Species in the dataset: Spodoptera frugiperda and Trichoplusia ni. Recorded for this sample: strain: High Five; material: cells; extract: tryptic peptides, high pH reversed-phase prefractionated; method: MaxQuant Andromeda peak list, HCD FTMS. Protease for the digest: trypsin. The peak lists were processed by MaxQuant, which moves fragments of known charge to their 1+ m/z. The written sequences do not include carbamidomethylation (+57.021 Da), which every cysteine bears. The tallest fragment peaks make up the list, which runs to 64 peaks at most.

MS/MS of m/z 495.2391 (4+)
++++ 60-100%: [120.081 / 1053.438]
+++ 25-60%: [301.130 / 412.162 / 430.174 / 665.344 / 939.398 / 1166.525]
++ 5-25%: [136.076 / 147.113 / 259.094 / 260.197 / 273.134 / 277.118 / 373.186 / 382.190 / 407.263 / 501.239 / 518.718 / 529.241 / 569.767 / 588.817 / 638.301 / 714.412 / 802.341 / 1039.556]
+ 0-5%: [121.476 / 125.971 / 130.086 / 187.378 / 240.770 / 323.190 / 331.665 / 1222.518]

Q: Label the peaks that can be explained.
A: {"147.113": "y1 +K", "260.197": "y2 +I", "407.263": "y3 +F", "665.344": "y5 +EE", "1039.556": "y8 +NLF", "301.130": "b2 +HY", "430.174": "b3 +E", "529.241": "b4 +V", "802.341": "b7 +SDA", "939.398": "b8 +H", "1053.438": "b9 +N", "1166.525": "b10 +L", "130.086": "y1-NH3", "412.162": "b3-H2O", "518.718": "b9-NH3++", "273.134": "a2", "259.094": "internal-EE", "277.118": "internal-FE", "120.081": "immonium F", "136.076": "immonium Y"}

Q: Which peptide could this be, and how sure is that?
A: HYEVSDAHNLFEEFIK [99%]